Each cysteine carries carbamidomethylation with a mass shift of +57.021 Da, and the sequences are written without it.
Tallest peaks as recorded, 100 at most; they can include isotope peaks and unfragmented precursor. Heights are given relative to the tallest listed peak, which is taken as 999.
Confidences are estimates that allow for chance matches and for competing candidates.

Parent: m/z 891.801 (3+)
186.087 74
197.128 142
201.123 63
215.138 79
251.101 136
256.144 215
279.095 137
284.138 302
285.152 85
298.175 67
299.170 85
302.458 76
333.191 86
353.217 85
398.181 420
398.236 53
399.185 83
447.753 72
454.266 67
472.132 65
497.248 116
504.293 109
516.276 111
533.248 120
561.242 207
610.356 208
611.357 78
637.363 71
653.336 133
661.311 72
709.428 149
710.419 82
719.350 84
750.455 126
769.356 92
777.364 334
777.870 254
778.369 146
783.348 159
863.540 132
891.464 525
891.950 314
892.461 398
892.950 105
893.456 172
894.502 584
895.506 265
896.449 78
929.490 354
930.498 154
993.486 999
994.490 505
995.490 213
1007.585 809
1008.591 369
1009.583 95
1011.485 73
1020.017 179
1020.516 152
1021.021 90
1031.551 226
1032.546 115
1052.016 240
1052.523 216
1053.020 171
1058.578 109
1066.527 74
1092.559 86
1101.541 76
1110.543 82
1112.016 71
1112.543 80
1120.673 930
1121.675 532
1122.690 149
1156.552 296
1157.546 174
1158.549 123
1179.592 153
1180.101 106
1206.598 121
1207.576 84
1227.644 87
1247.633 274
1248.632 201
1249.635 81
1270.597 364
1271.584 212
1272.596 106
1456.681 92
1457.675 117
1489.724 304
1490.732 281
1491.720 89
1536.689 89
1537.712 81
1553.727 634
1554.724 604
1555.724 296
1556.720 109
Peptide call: KEPVGVVGQIIPWNYPIMM(+15.99)TAWK
Match confidence: 95%
Modified residues: oxidation on M19
Bonds covered: 14 of 22
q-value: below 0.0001
Protein's organism: Nasonia vitripennis
Stretches of unproven order: K1-V4, G8-Q9, M18-A21, W22-K23
Identified fragments:
int(GQ) 186.087
int(PV) 197.128
b5^2 256.144
int(PW) 284.138
int(GQI) 299.170
y2 333.191
int(PVGV) 353.217
int(PWN) 398.181
int(VGQI) 398.236
int(PWN) 13C 399.185
b9^2 447.753
b4 454.266
y8^2 497.248
b10^2 504.293
int(PWNY) 561.242
b6 610.356
b6 13C 611.357
b7 709.428
y6-CH4SO 719.350
y12^2 777.364
y12^2 13C 777.870
y12^2 13C2 778.369
y6 783.348
b9 894.502
b9 13C 895.506
y7 896.449
y8-CH4SO 929.490
y8-CH4SO 13C 930.498
y8 993.486
y8 13C 994.490
y8 13C2 995.490
b10 1007.585
b10 13C 1008.591
y9-CH4SO 1092.559
b11 1120.673
b11 13C 1121.675
y9 1156.552
y9 13C 1157.546
y9 13C2 1158.549
y10-CH4SO 1206.598
y10 1270.597
y11 1456.681
y11 13C 1457.675
y12-CH4SO 1489.724
y12-CH4SO 13C 1490.732
y12-NH3 1536.689
y12 1553.727
y12 13C 1554.724
y12 13C2 1555.724
y12 13C3 1556.720

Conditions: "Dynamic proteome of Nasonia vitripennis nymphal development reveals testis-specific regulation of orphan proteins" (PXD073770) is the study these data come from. The sample is from Nasonia vitripennis. The proteins underwent trypsin digestion. Source instrument: Q Exactive HF.